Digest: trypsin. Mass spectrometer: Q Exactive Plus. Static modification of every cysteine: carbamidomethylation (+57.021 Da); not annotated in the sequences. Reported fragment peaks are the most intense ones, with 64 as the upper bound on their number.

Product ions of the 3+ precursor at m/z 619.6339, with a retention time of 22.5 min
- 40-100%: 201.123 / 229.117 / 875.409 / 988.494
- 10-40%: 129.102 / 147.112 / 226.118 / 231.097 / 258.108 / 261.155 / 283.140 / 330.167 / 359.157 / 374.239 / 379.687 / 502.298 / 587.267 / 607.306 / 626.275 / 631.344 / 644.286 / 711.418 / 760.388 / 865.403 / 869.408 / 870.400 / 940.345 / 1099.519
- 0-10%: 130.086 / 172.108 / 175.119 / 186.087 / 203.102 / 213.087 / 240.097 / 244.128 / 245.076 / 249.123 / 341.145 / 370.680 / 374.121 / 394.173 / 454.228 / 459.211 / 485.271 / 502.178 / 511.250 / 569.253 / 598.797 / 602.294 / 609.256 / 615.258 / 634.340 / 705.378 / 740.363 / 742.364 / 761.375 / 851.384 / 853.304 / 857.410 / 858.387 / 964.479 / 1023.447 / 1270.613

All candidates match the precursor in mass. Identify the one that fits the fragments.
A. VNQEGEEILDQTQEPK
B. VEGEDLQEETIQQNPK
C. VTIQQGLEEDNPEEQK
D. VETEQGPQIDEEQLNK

Option D.

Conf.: 99%
Explained peaks:
129.102,y(1)-H2O+
130.086,y(1)-NH3+
147.112,y(1)+
186.087,int QG
201.123,a(2)+
203.102,int ET-CO
213.087,int ET-H2O
226.118,int PQ
229.117,b(2)+
231.097,int ET
240.097,int EQ-H2O
244.128,y(2)-NH3+
245.076,int DE
258.108,int EQ
261.155,y(2)+
283.140,int QGP
330.167,b(3)+
341.145,int TEQ-H2O
359.157,int TEQ
374.121,int DEE
374.239,y(3)+
454.228,int PQID
459.211,b(4)+
485.271,y(4)-NH3+
502.178,int DEEQ
502.298,y(4)+
569.253,b(5)-H2O+
587.267,b(5)+
598.797,y(10)-NH3++
607.306,y(10)++
626.275,b(6)-H2O+
631.344,y(5)+
644.286,b(6)+
742.364,y(6)-H2O+
760.388,y(6)+
851.384,b(8)-H2O+
858.387,y(7)-NH3+
869.408,b(8)+
870.400,y(15)-H2O++
875.409,y(7)+
964.479,b(9)-H2O+
988.494,y(8)+
1099.519,y(9)-NH3+
1270.613,y(11)+